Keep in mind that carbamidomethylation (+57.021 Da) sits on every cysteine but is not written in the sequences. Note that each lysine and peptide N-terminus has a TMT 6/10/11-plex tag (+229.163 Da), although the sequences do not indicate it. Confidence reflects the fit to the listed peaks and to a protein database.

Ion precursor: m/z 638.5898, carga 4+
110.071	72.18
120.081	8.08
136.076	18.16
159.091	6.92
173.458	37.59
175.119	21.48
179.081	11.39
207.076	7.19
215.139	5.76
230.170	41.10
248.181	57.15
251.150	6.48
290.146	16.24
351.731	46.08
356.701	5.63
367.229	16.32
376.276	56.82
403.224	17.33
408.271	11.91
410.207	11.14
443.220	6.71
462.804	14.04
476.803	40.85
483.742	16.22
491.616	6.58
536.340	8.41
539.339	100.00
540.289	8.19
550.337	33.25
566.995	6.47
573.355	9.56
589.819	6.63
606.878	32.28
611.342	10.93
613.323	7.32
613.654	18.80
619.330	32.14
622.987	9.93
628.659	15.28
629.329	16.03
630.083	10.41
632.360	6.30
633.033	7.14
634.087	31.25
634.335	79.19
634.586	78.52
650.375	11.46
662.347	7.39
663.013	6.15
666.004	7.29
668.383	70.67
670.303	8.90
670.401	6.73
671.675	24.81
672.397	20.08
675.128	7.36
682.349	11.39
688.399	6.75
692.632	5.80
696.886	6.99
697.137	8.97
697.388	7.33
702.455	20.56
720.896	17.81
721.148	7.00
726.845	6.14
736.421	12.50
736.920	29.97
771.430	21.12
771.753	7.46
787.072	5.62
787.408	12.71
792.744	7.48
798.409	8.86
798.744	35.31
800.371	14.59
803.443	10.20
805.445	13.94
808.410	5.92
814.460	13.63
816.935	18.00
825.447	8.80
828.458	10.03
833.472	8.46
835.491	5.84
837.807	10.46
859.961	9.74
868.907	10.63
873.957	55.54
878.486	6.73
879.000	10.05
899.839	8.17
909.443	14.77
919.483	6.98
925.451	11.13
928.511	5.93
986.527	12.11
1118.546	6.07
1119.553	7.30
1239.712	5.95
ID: KDLHFLMECNHEYK [very strong]
Modifications: only the fixed ones | Calculated monoisotopic mass: 2550.3332 Da | Precursor error: -1.2 ppm | Matched intensity: 58% | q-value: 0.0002 | Protein match: Sorting nexin-9 (SNX9, Q9Y5X1) | Residues: 484-497 | Species: Homo sapiens
Fragment ions: 376.28: y1, 539.34: y2, 668.38: y3, 805.45: y4, 403.22: y4(2+), 919.48: y5, 670.30: y8(2+), 726.85: y9(2+), 800.37: y10(2+), 868.91: y11(2+), 925.45: y12(2+), 702.46: b2, 351.73: b2(2+), 408.27: b3(2+), 476.80: b4(2+), 550.34: b5(2+), 367.23: b5(3+), 606.88: b6(2+), 672.40: b7(2+), 736.92: b8(2+), 491.62: b8(3+), 816.94: b9(2+), 873.96: b10(2+), 628.66: b11(3+), 671.68: b12(3+), 650.38: y3-H2O, 634.09: precursor-H2O(4+), 634.34: precursor-NH3(4+), 251.15: internal-LH, 110.07: immonium H, 120.08: immonium F, 136.08: immonium Y, 230.17: intact tag, 634.59: precursor-NH3(4+) 13C

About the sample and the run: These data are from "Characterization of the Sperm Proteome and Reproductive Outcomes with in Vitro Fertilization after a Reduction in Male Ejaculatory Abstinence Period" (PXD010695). organism=Homo sapiens. Sample details: material: sperm from semen; clinical group: normal. Enzyme: trypsin. Mass spectrometer: Orbitrap Fusion. Fragmentation method: HCD.